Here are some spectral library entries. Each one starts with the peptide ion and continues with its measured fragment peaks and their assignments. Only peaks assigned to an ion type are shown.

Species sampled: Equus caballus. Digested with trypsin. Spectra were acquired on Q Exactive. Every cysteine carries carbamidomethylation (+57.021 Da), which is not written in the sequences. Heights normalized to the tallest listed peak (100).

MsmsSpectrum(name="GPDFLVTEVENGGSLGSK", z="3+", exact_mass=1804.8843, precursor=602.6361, mzs=[102.055, 120.081, 127.087, 129.102, 130.086, 147.113, 155.081, 234.144, 270.108, 291.166, 404.250, 605.325, 719.367, 831.388, 848.409], intensities=[71, 88, 26, 100, 13, 37, 23, 33, 42, 52, 24, 36, 56, 21, 27], ann=["immonium E", "immonium F", "a2", "y1-H2O", "y1-NH3", "y1", "b2", "y2", "b3", "y3", "y4", "y7", "y8", "y9-NH3", "y9"])
Estimated probability: 99%